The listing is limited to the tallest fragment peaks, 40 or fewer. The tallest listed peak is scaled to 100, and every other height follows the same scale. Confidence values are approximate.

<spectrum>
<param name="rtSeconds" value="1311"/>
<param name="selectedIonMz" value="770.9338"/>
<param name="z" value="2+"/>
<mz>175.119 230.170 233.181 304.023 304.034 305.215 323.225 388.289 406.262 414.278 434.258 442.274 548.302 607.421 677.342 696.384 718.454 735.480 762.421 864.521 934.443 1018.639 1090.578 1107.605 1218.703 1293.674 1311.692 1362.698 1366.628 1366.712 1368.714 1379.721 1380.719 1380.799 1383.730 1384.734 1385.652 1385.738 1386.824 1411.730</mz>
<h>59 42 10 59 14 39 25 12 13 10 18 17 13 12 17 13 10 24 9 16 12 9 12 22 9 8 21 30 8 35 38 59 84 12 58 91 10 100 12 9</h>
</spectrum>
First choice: (tmtpro)-ENEEQK(tmtpro)R
Estimated confidence: almost certain, 99%
PTMs: a TMTpro tag on the N-terminus and a TMTpro tag on K6
Monoisotopic mass: 1539.8502 Da
Precursor mass error: +1.8 ppm
Matched intensity: 26%
Backbone bonds with an ion: 6 of 6
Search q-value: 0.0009
Species: Rattus norvegicus
Order not fixed by the main ion series: none
Fragment annotation:
- 175.119: y1
- 305.215: cleaved tag
- 735.480: y3
- 1107.605: y6
- 434.258: b1
- 677.342: b3
- 864.521: y4
- 548.302: b2
- 406.262: a1
- 934.443: b5
- 607.421: y2
- 1090.578: y6-NH3
- 718.454: y3-NH3
- 762.421: precursor-NH3++

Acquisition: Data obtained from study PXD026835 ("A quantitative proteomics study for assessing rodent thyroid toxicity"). Taxonomy: Rattus norvegicus. Proteolysis was carried out with trypsin. MS2 spectra: HCD, acquired on Q Exactive HF.